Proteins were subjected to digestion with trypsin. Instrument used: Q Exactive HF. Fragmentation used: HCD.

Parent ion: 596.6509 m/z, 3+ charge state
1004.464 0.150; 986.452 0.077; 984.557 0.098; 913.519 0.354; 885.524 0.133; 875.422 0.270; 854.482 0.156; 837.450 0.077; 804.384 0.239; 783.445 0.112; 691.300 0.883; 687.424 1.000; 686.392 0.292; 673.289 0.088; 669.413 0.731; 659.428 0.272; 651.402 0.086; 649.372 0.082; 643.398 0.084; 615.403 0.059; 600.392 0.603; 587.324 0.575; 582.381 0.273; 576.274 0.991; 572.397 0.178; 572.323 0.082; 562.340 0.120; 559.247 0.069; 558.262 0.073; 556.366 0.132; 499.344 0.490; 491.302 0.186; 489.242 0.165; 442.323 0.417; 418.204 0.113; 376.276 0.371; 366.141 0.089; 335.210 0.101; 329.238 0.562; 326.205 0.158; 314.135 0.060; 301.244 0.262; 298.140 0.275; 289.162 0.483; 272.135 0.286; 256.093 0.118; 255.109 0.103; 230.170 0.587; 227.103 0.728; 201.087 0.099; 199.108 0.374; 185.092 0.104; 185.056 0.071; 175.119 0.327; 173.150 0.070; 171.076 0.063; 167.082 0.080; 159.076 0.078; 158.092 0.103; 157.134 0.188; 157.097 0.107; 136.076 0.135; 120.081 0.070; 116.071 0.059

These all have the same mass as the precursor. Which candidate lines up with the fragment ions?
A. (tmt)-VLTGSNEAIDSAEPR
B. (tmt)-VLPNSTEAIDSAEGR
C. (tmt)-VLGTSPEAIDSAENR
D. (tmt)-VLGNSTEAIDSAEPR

The answer is C. b and y ions matched in the spectrum: 5 for A, 3 for B, 16 for C and 4 for D.

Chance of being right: 99%
Peak labels: 175.12 -> y1, 289.16 -> y2, 418.20 -> y3, 489.24 -> y4, 576.27 -> y5, 691.30 -> y6, 804.38 -> y7, 875.42 -> y8, 1004.46 -> y9, 329.24 -> b1, 442.32 -> b2, 499.34 -> b3, 600.39 -> b4, 687.42 -> b5, 913.52 -> b7, 984.56 -> b8, 158.09 -> y1-NH3, 272.14 -> y2-NH3, 558.26 -> y5-H2O, 559.25 -> y5-NH3, 673.29 -> y6-H2O, 986.45 -> y9-H2O, 582.38 -> b4-H2O, 669.41 -> b5-H2O, 301.24 -> a1, 572.40 -> a4, 659.43 -> a5, 885.52 -> a7, 157.10 -> int. SP-CO, 159.08 -> int. GT, 167.08 -> int. SP-H2O, 185.09 -> int. SP, 199.11 -> int. PE-CO, 201.09 -> int. EA, 227.10 -> int. PE, 298.14 -> int. PEA, 314.14 -> int. SPE, 230.17 -> intact tag